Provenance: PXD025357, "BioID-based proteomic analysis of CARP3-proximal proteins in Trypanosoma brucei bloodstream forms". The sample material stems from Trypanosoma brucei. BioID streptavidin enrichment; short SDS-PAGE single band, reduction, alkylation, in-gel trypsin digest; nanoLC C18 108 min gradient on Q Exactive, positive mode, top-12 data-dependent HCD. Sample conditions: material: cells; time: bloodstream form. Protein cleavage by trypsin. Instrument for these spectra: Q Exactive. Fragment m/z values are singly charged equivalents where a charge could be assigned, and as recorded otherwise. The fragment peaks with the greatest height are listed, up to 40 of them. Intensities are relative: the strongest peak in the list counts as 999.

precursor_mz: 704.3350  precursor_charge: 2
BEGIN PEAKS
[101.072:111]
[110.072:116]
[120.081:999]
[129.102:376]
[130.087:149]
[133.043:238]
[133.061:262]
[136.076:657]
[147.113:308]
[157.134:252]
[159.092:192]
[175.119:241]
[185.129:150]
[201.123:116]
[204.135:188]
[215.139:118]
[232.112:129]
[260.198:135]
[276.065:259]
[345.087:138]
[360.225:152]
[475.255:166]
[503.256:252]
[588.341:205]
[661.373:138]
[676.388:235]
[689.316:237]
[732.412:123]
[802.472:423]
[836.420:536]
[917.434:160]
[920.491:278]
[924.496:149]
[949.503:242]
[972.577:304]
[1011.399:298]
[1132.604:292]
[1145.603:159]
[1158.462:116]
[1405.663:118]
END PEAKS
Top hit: DC[+57.0215]C[+57.0215]GLLTLDGVGK
Confidence: near certain
Close rivals: n/a
Mass error: +1.5 ppm
Matched intensity: 31%
Bonds covered: 8 of 12
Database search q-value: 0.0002
Taxon: Trypanosoma brucei
Neutral mass: 1406.655 Da
Assignments: 147.113 -> y1, 204.135 -> y2, 360.225 -> y4, 475.255 -> y5, 588.341 -> y6, 802.472 -> y8, 972.577 -> y10, 1132.604 -> y11, 276.065 -> b2, 129.102 -> y1-H2O, 130.087 -> y1-NH3, 133.043 -> C(cam) immonium